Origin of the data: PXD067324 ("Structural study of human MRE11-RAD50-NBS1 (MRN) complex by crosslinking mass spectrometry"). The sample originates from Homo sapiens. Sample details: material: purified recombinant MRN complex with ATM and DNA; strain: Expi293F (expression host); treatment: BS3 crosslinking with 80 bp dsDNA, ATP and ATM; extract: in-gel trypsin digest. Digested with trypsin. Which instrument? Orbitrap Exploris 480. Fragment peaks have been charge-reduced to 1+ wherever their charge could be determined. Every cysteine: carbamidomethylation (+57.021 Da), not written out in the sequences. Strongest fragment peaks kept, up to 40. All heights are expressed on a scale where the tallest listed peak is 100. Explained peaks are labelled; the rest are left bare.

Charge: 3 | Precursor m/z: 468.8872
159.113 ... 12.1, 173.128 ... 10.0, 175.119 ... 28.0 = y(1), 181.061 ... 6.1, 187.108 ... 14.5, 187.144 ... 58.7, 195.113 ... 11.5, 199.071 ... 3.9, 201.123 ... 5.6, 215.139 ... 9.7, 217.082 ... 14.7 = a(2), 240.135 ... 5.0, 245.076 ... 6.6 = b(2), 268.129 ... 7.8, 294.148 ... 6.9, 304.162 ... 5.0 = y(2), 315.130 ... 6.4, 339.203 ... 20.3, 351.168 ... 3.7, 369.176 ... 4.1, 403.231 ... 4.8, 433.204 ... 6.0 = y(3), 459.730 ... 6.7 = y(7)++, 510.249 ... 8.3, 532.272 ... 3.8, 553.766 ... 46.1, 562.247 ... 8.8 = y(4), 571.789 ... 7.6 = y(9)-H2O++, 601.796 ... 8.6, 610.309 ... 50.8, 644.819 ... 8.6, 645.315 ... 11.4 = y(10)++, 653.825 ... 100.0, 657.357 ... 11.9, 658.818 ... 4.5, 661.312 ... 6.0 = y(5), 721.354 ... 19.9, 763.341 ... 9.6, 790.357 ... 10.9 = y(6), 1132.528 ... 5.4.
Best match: N[+0.9840]EELKEVEEER (confidence 99%)
PTMs: deamidation on N1
Chemical formula: C57H93N15O26
Calculated monoisotopic mass: 1403.6416 Da
Precursor error: -1.3 ppm
Intensity explained: 19%
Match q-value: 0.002
Species: Homo sapiens